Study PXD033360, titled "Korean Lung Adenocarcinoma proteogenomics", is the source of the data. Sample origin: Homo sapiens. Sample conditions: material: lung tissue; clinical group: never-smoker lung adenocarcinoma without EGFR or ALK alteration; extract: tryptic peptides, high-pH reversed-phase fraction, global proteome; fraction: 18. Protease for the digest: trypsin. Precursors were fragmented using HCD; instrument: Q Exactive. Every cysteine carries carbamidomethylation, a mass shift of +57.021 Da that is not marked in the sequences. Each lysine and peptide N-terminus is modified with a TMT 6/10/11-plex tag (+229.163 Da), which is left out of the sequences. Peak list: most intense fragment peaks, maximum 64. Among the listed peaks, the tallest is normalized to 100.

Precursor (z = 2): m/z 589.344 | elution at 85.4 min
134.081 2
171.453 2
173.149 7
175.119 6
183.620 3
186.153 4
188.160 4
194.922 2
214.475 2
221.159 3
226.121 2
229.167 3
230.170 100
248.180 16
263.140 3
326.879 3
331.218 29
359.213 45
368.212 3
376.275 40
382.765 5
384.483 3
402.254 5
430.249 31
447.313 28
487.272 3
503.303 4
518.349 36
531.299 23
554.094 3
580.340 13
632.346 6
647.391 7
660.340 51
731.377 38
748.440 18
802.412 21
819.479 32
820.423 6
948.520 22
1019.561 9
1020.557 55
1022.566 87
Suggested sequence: EATEAAK
Reliability: near certain
Other candidates: -
Elemental formula: C45[13C]8H90N10[15N]2O17
Backbone bonds with an ion: 6 of 6
Observed mass: 1176.673 Da
Annotated peaks: 376.275 y1, 447.313 y2, 518.349 y3, 647.391 y4, 748.440 y5, 819.479 y6, 359.213 b1, 430.249 b2, 531.299 b3, 660.340 b4, 731.377 b5, 802.412 b6, 331.218 a1, 402.254 a2, 503.303 a3, 632.346 a4, 580.340 precursor-H2O^2+, 230.170 whole tag